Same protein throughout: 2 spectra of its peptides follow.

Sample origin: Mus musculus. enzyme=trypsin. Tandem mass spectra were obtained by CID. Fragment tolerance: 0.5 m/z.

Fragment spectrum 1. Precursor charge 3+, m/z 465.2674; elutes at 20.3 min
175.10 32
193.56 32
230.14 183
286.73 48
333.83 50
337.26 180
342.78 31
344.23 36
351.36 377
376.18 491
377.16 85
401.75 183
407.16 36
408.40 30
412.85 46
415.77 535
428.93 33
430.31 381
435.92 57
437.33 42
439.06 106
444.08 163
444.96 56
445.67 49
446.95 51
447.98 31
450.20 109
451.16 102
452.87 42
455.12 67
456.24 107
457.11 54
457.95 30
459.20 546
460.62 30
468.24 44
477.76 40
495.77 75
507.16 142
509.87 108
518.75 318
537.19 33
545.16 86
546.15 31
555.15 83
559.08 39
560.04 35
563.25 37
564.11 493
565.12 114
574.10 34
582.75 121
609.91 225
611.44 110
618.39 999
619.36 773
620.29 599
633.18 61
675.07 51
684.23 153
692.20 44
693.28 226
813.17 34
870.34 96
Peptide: [+229.1629]-RVSEEGMK[+229.1629] (prob. 99%)
Peaks accounted for: 376.18: y1 | 507.16: y2 | 564.11: y3 | 693.28: y4 | 455.12: y6++ | 351.36: b4++ | 415.77: b5++ | 444.08: b6++ | 509.87: b7++ | 468.24: b2-NH3 | 555.15: b3-NH3 | 459.20: parent-H2O+++ | 377.16: y1 iso1 | 565.12: y3 iso1

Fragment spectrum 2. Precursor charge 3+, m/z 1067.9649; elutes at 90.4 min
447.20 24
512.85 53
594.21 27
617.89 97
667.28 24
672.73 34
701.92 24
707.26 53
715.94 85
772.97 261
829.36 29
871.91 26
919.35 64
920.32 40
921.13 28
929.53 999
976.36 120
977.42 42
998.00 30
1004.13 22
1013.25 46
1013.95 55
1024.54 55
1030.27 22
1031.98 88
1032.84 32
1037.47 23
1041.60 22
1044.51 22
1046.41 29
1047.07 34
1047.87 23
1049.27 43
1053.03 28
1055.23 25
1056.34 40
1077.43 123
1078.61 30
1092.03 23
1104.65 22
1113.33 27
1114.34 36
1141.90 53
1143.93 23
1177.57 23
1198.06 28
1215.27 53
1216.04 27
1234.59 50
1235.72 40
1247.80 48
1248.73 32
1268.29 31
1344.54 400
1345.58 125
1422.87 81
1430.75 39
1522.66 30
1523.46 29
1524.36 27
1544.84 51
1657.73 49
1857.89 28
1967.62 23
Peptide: [+229.1629]-GAPLVK[+229.1629]PLPVNPTDPAVTGPDIFAK[+229.1629] (prob. 99%)
Peaks accounted for: 447.20: y2 | 594.21: y3 | 707.26: y4 | 919.35: y6 | 976.36: y7 | 1077.43: y8 | 1344.54: y11 | 672.73: y11++ | 1657.73: y14 | 829.36: y14++ | 1268.29: y20++ | 1422.87: y23++ | 667.28: b5 | 1024.54: b6 | 512.85: b6++ | 1234.59: b8 | 617.89: b8++ | 1430.75: b10 | 715.94: b10++ | 1544.84: b11 | 772.97: b11++ | 871.91: b13++ | 1857.89: b14 | 929.53: b14++ | 1031.98: y18-H2O++ | 920.32: y6 iso1 | 977.42: y7 iso1 | 1078.61: y8 iso1 | 1235.72: b8 iso1 | 1345.58: y11 iso1

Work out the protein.
Tyrosine-protein phosphatase non-receptor type 23 (Ptpn23, Q6PB44).